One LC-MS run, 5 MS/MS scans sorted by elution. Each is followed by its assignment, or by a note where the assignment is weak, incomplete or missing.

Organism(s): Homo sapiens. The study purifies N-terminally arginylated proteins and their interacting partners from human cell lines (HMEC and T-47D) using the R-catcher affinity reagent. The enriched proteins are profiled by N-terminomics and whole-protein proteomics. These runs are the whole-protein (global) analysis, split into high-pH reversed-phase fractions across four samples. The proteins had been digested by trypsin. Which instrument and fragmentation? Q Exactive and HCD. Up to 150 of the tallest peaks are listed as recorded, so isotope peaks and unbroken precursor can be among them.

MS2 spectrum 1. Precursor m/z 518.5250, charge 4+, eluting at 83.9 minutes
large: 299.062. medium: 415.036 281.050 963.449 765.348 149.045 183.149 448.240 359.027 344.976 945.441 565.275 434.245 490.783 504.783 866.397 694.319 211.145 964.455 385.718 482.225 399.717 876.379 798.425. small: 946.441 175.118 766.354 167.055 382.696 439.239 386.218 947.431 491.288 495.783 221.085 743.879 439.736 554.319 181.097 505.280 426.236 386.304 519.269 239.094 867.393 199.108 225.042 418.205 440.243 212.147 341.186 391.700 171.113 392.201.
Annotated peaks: y1 (175.118); y3 (418.205); y4 (565.275); y5 (694.319); y6 (765.348); y7 (866.397); y8 (963.449); y8^2 (482.225); b8 (798.425); b8^2 (399.717); b9^2 (448.240); b10^2 (504.783); b11^2 (554.319); y8-18 (945.441); b9-18^2 (439.239); b10-18^2 (495.783); b9-18^2+i (439.736); y6+i (766.354); y8-18+i (946.441); y8+i (964.455)
First choice: FGKHGGTIPIVPTAEFQDR with an M+1 precursor 99%
Modified residues: none | Molecular formula: C94H144N26O27 | Intensity explained: 33%

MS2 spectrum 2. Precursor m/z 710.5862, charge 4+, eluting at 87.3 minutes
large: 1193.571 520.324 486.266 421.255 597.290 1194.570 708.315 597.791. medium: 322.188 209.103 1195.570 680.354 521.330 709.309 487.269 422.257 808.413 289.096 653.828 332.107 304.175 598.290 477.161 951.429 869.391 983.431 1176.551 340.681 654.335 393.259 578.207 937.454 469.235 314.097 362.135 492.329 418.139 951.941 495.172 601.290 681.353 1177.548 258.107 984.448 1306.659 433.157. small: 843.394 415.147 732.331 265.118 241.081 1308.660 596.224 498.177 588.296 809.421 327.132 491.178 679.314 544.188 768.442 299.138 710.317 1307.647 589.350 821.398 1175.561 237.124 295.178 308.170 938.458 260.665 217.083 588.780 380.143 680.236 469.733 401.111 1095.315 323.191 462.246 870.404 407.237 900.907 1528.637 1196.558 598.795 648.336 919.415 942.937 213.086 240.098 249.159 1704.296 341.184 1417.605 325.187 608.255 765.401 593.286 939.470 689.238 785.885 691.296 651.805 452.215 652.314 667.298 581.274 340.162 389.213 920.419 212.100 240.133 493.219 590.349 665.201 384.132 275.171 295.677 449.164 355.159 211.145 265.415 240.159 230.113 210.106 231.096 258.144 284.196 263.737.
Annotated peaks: y2 (275.171); y3 (389.213); y4 (486.266); y5 (601.290); y6 (732.331); y7 (869.391); y8 (983.431); y10 (1193.571); y10^2 (597.290); y11 (1306.659); y11^2 (653.828); y13^2 (785.885); y14^2 (843.394); y15^2 (900.907); y16^2 (951.429); b2 (209.103); b3 (322.188); b4 (421.255); b5 (520.324); b5^2 (260.665); b6 (680.354); b6^2 (340.681); b7 (808.413); b8 (937.454); b8^2 (469.235); y2-17 (258.144); y10-18 (1175.561); y10-17 (1176.551); y10-17^2 (588.780); b3-18 (304.175); a4 (393.259); a5 (492.329); IP internal (211.145); DP internal (213.086); TD internal (217.083); QE-28 internal (230.113); ET internal (231.096); TY-28 internal (237.124); QE-18 internal (240.098); QE internal (258.107); TY internal (265.118); AIV internal (284.196); C[Carbamidomethyl]Q internal (289.096); TDD-18 internal (314.097); PLN internal (325.187); DPN internal (327.132); TDD internal (332.107); PNQ internal (340.162); DTY-18 internal (362.135); DTY internal (380.143); HMD internal (384.132); C[Carbamidomethyl]QE internal (418.139); TDDT internal (433.157); PLNH internal (462.246); DDTY internal (495.172); NHMD internal (498.177); PLNHM internal (593.286); PLNHMD internal (708.315); b2+i (210.106); b3+i (323.191); b6^2+i (341.184); b4+i (422.257); b8^2+i (469.733); y4+i (487.269); b5+i (521.330); y10^2+i (597.791); y10^2+2i (598.290); y10^2+3i (598.795); y11^2+i (654.335); b6+i (681.353); b7+i (809.421); b8+i (938.458); y10-17+i (1177.548); y10+i (1194.570); y10+2i (1195.570)
First choice: HAIVVC[Carbamidomethyl]QETDDTYIPLNHMDPNQK with an M+1 precursor 99%
Modified residues: carbamidomethylation on C6 | Molecular formula: C121H188N34O41S2 | Intensity explained: 79%

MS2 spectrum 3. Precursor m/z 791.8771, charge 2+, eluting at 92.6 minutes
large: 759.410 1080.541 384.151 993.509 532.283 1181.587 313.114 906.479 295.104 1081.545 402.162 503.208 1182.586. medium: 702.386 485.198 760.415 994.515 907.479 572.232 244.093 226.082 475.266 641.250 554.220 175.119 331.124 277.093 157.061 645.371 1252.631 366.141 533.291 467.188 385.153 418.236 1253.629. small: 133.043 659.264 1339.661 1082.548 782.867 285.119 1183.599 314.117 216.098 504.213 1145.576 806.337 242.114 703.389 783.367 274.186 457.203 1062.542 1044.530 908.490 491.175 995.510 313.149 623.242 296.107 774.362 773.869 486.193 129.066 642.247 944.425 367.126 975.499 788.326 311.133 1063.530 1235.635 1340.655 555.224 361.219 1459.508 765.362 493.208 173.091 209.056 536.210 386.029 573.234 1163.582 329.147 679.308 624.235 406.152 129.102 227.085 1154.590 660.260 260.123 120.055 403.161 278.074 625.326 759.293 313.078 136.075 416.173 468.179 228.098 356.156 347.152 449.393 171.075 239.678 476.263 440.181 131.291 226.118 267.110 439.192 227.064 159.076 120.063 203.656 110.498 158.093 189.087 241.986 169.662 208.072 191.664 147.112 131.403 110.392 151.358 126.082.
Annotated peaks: y1 (175.119); y2 (274.186); y3 (361.219); y4 (418.236); y5 (475.266); y6 (532.283); y7 (645.371); y8 (702.386); y9 (759.410); y10 (906.479); y11 (993.509); y12 (1080.541); y13 (1181.587); y14 (1252.631); y15 (1339.661); b1 (157.061); b2 (244.093); b3 (331.124); b4 (402.162); b5 (503.208); y1-17 (158.093); y11-18 (975.499); y13-18 (1163.582); b2-18 (226.082); b2-17 (227.064); b3-18 (313.114); b4-18 (384.151); b5-18 (485.198); b6-18 (572.232); b7-18 (659.264); b8-18 (806.337); a1 (129.066); a2 (216.098); prec-18^2 (782.867); SA internal (159.076); TS-18 internal (171.075); AT internal (173.091); TS internal (189.087); SAT-18 internal (242.114); SAT internal (260.123); b2-18+i (227.085); b3-18+i (314.117); b4-18+i (385.153); b4+i (403.161); b5+i (504.213); y6+i (533.291); b6-18+i (573.234); y8+i (703.389); y9+i (760.415); prec-18^2+i (783.367); y10+i (907.479); y10+2i (908.490); y11+i (994.515); y11+2i (995.510); y12+i (1081.545); y12+2i (1082.548); y13+i (1182.586); y13+2i (1183.599); y14+i (1253.629); y15+i (1340.655)
First choice: [Formyl]-QSSATSSFGGLGGGSVR 90%
Modified residues: formylation on the N-terminus | Molecular formula: C64H103N21O26 | Intensity explained: 80%

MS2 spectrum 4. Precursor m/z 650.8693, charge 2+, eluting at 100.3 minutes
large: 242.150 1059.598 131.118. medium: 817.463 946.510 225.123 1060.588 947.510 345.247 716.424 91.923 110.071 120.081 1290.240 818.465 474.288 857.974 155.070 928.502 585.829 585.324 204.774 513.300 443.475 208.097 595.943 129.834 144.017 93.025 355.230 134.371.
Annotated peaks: y4 (474.288); y6 (716.424); y7 (817.463); y8 (946.510); y9 (1059.598); b2 (242.150); b3 (355.230); b5 (585.324); y8-18 (928.502); b2-17 (225.123); y7+i (818.465); y8+i (947.510)
First choice: LQLETEIE[Methyl]ALK 35% / LQLETEIEALK[Methyl] 25%
Localization is not certain.

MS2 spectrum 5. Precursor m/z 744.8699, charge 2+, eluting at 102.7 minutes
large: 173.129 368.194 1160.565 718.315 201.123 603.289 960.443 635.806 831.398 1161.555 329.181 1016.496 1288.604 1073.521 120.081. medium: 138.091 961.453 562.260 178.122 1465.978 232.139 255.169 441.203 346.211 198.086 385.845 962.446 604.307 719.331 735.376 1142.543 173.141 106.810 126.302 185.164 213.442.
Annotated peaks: y5 (603.289); y6 (718.315); y7 (831.398); y8 (960.443); y9 (1073.521); y10 (1160.565); y11 (1288.604); b2 (201.123); b3 (329.181); y10-18 (1142.543); y11-18^2 (635.806); a2 (173.129); y8+i (961.453)
First choice: TVQSLEIDLD[Dehydrated]SMR 65% / TVQSLEIDLDS[Dehydrated]MR 20%
Localization is not certain.